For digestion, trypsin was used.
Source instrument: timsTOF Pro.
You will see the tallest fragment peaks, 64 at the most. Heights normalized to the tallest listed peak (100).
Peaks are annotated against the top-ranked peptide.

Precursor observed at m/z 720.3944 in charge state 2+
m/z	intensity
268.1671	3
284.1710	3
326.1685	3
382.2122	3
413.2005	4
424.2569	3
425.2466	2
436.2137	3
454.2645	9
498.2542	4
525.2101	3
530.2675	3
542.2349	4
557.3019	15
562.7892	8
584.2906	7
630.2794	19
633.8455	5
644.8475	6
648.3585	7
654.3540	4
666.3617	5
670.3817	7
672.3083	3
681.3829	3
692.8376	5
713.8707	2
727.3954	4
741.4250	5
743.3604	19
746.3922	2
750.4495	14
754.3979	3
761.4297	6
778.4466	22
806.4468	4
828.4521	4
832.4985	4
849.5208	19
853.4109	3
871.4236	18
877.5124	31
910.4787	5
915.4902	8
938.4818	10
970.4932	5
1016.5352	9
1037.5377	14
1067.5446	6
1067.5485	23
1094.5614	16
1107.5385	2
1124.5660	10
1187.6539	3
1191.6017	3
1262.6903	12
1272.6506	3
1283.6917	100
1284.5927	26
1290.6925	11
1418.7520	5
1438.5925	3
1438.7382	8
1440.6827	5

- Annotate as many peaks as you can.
  557.3019 (y5), 670.3817 (y6 +L), 741.4250 (y7 +A), 828.4521 (y8 +S), 915.4902 (y9 +S), 1016.5352 (y10 +T), 1283.6917 (y13 +PGL), 424.2569 (b5), 633.8455 (y13-NH3^2+), 268.1671 (internal-PGL)

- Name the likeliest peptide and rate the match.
  GVPGLTSSALPEGVR, probability 0.99

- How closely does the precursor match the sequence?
  Against the calculated m/z of 720.3963, the error is -2.6 ppm.